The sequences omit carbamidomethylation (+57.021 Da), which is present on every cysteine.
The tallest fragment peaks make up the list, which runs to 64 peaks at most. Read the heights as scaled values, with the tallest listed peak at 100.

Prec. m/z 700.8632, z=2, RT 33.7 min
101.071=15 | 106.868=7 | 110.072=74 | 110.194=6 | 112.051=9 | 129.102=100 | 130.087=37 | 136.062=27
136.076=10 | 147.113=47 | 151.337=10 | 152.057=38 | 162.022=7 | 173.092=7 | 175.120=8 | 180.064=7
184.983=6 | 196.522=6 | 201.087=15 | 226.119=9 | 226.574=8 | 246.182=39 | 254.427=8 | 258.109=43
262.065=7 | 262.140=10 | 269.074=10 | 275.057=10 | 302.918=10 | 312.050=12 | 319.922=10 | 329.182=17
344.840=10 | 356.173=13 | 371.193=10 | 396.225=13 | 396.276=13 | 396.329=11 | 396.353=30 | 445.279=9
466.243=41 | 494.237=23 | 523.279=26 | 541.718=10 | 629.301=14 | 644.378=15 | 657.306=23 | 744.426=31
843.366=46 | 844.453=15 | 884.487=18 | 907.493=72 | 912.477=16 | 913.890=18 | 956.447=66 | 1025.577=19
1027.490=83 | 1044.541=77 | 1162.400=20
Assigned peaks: {"y1 +K": 147.113, "y2 +V": 246.182, "y4 +AQ": 445.279, "y7 +GEL": 744.426, "y8 +Y": 907.493, "y9 +H": 1044.541, "b2 +AE": 201.087, "b3 +G": 258.109, "b5 +VH": 494.237, "b6 +Y": 657.306, "b8 +GE": 843.366, "b9 +L": 956.447, "b10 +A": 1027.490, "y1-H2O": 129.102, "y1-NH3": 130.087, "a2": 173.092, "a5": 466.243, "internal GELA": 371.193, "immonium Q": 101.071, "immonium H": 110.072, "immonium Y": 136.076}
What it could be:
  AEGVHYGELAQVK, probability 99%
Elemental formula: C62H97N17O20 | Calculated monoisotopic mass: 1399.7096 Da | Mass error: +1.6 ppm | Explained intensity: 63% | Cleavages seen: 10 of 12 | From protein: V-type ATP synthase beta chain (atpB, A0A0B7GT84) | Residues: 20-32 | Measured neutral mass: 1399.712 Da | Residues whose order the peaks leave open: A1-E2, G7-E8

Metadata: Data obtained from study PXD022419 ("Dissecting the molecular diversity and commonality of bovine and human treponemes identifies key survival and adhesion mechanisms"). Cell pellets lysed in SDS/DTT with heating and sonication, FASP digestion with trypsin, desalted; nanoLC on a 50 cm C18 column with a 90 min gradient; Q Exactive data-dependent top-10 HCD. Sample conditions: organism: Treponema phagedenis; material: cell pellet. The protease here was trypsin. Measured on Q Exactive.